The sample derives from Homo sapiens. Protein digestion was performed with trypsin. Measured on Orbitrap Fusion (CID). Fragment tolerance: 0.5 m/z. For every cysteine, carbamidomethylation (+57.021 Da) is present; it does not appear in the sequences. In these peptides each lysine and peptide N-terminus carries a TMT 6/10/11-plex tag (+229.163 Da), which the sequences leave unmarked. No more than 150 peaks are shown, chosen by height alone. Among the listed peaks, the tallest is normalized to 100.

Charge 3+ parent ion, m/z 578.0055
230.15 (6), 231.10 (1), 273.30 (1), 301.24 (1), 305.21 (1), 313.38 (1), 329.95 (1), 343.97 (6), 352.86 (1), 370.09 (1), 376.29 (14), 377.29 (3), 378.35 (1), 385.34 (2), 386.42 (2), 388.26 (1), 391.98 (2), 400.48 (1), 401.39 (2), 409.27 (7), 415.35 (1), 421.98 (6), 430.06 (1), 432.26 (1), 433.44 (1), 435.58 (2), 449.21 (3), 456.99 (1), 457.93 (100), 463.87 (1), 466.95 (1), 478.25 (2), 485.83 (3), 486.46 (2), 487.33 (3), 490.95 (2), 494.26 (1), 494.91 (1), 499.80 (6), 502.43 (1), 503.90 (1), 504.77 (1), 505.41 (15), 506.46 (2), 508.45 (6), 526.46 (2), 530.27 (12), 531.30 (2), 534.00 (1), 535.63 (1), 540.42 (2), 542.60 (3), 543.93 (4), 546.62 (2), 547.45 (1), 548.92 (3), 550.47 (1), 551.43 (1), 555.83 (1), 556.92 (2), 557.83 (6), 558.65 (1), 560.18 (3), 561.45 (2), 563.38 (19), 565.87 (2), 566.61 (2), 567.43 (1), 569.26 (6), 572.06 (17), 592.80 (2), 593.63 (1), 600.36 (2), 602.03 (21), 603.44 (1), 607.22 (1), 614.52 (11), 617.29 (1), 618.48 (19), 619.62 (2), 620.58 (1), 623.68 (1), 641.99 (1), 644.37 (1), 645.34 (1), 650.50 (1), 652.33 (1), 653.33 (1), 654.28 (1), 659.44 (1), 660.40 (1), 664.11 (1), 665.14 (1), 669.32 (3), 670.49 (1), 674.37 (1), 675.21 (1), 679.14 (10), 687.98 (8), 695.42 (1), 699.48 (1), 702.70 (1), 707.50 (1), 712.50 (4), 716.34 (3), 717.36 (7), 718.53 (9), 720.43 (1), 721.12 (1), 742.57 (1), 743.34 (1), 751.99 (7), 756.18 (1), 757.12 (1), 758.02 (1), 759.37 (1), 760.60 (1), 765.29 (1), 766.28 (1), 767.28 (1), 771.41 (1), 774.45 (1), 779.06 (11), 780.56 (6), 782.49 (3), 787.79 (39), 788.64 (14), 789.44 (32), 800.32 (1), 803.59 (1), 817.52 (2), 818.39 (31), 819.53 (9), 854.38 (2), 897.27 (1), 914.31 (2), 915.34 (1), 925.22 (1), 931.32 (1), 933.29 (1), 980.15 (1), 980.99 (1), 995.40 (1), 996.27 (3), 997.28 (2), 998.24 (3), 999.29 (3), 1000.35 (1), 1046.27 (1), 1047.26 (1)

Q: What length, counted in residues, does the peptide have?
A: The peptide is 11 residues long.

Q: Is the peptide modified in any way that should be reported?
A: The answer is no.

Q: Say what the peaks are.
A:
m/z 376.29: y_1 +K
m/z 505.41: y_2 +E
m/z 618.48: y_3 +L
m/z 717.36: y_4 +V
m/z 818.39: y_5 +T
m/z 602.03: y_8^2 +RLD
m/z 716.34: y_10^2 +ND
m/z 530.27: b_3 +AND
m/z 457.93: b_6^2 +RLD
m/z 508.45: b_7^2 +T
m/z 557.83: b_8^2 +V
m/z 614.52: b_9^2 +L
m/z 679.14: b_10^2 +E
m/z 487.33: y_2-H2O
m/z 669.32: b_4-NH3
m/z 572.06: prec-H2O^3
m/z 377.29: y_1 isotope
m/z 506.46: y_2 isotope
m/z 531.30: b_3 isotope
m/z 619.62: y_3 isotope
m/z 670.49: b_4-NH3 isotope
m/z 819.53: y_5 isotope

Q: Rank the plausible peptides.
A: ANDRLDTVLEK (high)

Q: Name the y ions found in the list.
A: y1, y2, y3, y4, y5, y8 and y10.